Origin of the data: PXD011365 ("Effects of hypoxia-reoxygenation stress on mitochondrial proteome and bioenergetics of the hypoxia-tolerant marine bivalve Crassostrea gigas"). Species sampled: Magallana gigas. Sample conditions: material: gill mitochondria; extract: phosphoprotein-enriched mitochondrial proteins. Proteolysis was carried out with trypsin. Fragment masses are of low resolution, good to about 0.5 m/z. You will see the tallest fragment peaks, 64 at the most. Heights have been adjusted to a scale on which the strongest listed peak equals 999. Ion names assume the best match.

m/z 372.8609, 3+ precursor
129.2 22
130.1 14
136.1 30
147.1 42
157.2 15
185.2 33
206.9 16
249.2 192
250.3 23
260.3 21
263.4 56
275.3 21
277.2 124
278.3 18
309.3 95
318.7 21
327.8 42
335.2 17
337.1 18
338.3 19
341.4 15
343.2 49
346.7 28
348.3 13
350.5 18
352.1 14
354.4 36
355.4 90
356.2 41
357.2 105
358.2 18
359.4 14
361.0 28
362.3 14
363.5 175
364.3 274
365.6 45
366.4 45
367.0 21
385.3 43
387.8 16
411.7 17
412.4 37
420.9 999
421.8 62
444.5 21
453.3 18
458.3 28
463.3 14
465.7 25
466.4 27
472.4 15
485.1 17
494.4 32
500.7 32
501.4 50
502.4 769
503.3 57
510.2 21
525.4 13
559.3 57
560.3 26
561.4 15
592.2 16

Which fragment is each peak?
y1: 147.1
y2: 275.3
y4 2+: 263.4
y5 2+: 327.8
y6 2+: 385.3
y7 2+: 420.9
y8 2+: 502.4
b2: 277.2
a2: 249.2
immonium Y: 136.1

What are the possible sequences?
IYADEIHQK (99%)

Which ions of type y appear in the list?
y1, y2, y4, y5, y6, y7 and y8.

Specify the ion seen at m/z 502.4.
m/z 502.4 is identified as y8 2+, representing the last 8 residues (YADEIHQK), charge 2+.

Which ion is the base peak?
The annotation at m/z 420.9 is y7 2+, which stands for the last 7 residues (ADEIHQK), charge 2+.